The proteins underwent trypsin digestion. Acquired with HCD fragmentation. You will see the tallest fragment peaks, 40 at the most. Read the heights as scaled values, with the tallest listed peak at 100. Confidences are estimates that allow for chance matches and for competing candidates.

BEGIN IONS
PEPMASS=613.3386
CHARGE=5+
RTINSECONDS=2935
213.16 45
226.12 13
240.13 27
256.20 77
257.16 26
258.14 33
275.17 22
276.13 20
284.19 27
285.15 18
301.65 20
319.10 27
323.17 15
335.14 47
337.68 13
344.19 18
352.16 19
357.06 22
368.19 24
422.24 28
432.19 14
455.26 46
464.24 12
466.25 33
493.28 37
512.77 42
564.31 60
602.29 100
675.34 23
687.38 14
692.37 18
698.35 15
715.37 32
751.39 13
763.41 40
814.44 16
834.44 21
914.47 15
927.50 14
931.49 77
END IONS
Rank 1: (+57.02)-LLGNM(+15.99)IVIVLGHHLGKDFTPAAQAAFQK
Confidence: low
Precursor neutral mass: 3061.657 Da
Peaks accounted for: 213.16 is int(IV), 240.13 is int(PAA), 256.20 is a2, 257.16 is y2-H2O, 258.14 is y2-NH3, 275.17 is y2, 276.13 is int(FQ), 284.19 is b2, 285.15 is int(LGN), 319.10 is int(GNM(+15.99)), 368.19 is int(PAAQ), 422.24 is y3, 432.19 is int(LGNM(+15.99)), 455.26 is b4, 466.25 is y9++, 493.28 is y4, 564.31 is y5, 602.29 is b5, 675.34 is y6-NH3, 687.38 is a6, 692.37 is y6, 698.35 is b6-NH3, 715.37 is b6, 763.41 is y7, 814.44 is b7, 834.44 is y8, 914.47 is y9-NH3, 931.49 is y9